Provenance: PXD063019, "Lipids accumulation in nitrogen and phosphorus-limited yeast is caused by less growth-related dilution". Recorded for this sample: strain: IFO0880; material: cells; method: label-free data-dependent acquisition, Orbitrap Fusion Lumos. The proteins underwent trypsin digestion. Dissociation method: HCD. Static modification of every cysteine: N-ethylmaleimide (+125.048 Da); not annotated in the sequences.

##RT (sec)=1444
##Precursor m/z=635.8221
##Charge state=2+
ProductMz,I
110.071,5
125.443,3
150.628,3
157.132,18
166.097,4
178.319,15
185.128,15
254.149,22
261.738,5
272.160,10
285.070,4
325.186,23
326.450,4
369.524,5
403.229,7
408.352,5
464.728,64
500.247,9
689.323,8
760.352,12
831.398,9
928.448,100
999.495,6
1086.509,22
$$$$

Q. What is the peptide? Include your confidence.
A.
* ALSAPAANGDGAGAK - 0.99

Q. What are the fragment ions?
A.
m/z 157.13: a(2)
m/z 185.13: b(2)
m/z 254.15: b(3)-H2O
m/z 272.16: b(3)
m/z 325.19: b(4)-H2O
m/z 403.23: y(5)
m/z 464.73: y(11)++
m/z 500.25: y(12)++
m/z 689.32: y(8)
m/z 760.35: y(9)
m/z 831.40: y(10)
m/z 928.45: y(11)
m/z 999.50: y(12)
m/z 1086.51: y(13)

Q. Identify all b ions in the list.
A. b2 and b3.